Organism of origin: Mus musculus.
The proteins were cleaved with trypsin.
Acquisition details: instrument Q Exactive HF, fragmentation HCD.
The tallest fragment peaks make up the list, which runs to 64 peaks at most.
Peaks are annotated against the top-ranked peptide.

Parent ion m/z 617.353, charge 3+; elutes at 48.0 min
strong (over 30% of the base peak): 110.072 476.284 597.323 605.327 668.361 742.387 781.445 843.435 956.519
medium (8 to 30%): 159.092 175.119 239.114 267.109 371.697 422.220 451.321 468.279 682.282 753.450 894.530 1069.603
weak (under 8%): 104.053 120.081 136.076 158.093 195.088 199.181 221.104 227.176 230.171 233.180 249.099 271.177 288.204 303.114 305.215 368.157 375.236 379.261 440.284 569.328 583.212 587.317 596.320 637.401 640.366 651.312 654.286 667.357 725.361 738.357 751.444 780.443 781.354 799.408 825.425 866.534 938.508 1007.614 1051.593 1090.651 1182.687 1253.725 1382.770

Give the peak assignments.
y(1) +R (175.12), y(2) +I (288.20), y(3) +S (375.24), y(4) +T (476.28), y(5) +E (605.33), y(6) +H (742.39), y(6) 2+ (371.70), y(7) +T (843.44), y(7) 2+ (422.22), y(8) +L (956.52), y(9) +L (1069.60), y(10) +L (1182.69), y(11) +A (1253.73), y(12) +E (1382.77), b(1) +(+304.21)-Y (468.28), b(2) +E (597.32), b(3) +A (668.36), b(4) +L (781.45), b(5) +L (894.53), b(6) +L (1007.61), y(1)-NH3 (158.09), y(2)-NH3 (271.18), y(5)-H2O (587.32), y(6)-NH3 (725.36), y(7)-H2O (825.43), y(8)-H2O (938.51), y(9)-H2O (1051.59), b(7)-H2O (1090.65), a(1) (440.28), a(2) (569.33), a(3) (640.37), a(4) (753.45), a(5) (866.53), int LL-CO (199.18), int TH-H2O (221.10), int LL (227.18), int TH (239.11), int HE-H2O (249.10), int HE (267.11), int THE (368.16), H immonium (110.07), Y immonium (136.08), intact tag (305.22)

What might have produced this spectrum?
* (+304.21)-YEALLLTHETSIR, probability 99%